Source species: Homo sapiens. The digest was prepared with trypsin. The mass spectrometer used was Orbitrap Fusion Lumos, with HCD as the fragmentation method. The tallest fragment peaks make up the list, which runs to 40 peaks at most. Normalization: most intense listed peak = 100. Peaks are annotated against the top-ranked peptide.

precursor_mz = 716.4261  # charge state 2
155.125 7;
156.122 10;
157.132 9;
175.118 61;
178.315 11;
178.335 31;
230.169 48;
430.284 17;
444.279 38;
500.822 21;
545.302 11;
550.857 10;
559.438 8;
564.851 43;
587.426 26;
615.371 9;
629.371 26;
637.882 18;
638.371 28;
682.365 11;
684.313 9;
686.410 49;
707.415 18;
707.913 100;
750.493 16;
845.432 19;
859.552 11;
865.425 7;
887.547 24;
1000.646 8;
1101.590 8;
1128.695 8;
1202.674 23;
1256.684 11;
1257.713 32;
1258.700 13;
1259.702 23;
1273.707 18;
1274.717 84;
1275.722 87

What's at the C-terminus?
It is arginine (R).

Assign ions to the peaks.
707.91 is precursor-NH3++, 175.12 is y1, 230.17 is tag ion, 564.85 is b5++, 1257.71 is b6, 629.37 is b6++, 587.43 is b1, 887.55 is b3, 500.82 is b4++, 845.43 is y6, 707.42 is precursor-H2O++, 750.49 is b2, 859.55 is a3, 682.37 is y5, 545.30 is y4, 1000.65 is b4, 1128.70 is b5, 559.44 is a1

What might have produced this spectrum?
  [+229.1629]-K[+229.1629]YHLQER, 0.99

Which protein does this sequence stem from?
Choline-phosphate cytidylyltransferase A (PCYT1A, P49585), residues 239 to 245.